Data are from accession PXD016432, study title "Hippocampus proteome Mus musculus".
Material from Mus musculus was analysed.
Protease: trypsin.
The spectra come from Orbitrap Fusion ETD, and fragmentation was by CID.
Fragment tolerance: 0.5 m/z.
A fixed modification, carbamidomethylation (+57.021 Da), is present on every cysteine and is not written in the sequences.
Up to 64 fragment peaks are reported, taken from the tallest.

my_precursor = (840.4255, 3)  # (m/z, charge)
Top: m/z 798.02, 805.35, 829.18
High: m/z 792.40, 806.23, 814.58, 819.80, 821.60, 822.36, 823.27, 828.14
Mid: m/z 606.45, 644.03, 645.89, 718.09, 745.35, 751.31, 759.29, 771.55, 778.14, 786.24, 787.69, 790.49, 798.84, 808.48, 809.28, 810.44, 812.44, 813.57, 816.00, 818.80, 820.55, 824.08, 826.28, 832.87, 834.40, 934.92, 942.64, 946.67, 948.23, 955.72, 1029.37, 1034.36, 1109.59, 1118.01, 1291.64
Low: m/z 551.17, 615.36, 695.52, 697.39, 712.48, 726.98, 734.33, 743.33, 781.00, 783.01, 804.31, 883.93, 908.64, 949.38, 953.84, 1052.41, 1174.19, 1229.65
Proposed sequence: IGNPLDRDTNHGPQNHEAHLRK
Conf.: high
Modified residues: none; Monoisotopic mass: 2518.2538 Da; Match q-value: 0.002; Protein: Cytosolic 10-formyltetrahydrofolate dehydrogenase (Aldh1l1, Q8R0Y6); Taxon: Mus musculus; Measured neutral mass: 2518.255 Da
Annotated peaks:
y11++	644.03
b12++	645.89
y12++	712.48
y14++	819.80
b16++	883.93
y16++	955.72
b19++	1052.41
y19++	1118.01
y10	1229.65